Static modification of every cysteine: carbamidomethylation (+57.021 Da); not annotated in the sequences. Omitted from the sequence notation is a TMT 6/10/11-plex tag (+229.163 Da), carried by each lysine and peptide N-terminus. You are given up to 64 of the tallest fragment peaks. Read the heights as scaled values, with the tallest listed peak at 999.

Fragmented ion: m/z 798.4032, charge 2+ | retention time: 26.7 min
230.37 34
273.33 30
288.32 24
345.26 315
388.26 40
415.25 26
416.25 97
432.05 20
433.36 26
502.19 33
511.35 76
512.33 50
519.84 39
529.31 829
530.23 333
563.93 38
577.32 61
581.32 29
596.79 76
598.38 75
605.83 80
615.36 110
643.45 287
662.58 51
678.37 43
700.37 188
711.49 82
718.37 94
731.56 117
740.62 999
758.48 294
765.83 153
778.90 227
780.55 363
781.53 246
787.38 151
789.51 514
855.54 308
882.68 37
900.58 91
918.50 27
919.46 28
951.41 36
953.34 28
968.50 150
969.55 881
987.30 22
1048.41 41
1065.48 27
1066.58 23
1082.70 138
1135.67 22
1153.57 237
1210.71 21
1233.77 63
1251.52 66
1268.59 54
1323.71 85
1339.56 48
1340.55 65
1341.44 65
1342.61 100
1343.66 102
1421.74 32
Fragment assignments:
y2	288.32
y3 or b1	345.26
a2	388.26
y4-NH3	415.25
b2	416.25
y5-H2O	511.35
y5	529.31
y12-H3PO4++	577.32
y6-H3PO4	598.38
a4	615.36
b4	643.45
y6-H2O	678.37
b5	700.37
y7-H3PO4	711.49
b6	787.38
p-H2O++	789.51
y9-H3PO4	855.54
b7	900.58
y9	953.34
y10-H3PO4	968.50
b8-H3PO4	969.55
y11-H3PO4	1082.70
b10-H3PO4 or y12-H3PO4	1153.57
b11-H3PO4	1210.71
b12-H3PO4	1323.71
b12	1421.74
Candidate sequences:
1) DANLGSLS[Phospho]PSGIR (99%)
Formula: C61[13C]4H112N18[15N]O25P; Monoisotopic mass: 1594.7919 Da; Cleavages seen: 8 of 12; Organism: Homo sapiens; Measured neutral mass: 1594.792 Da; Order taken from the database: D1-A2, N3-L4, P9-G11

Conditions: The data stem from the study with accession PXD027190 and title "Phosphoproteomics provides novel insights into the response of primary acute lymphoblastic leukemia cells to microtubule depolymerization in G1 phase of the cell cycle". Sample: Homo sapiens. Proteins were subjected to digestion with trypsin. Data acquired on Orbitrap Fusion Lumos. Expect fragment mass errors of up to 0.5 m/z.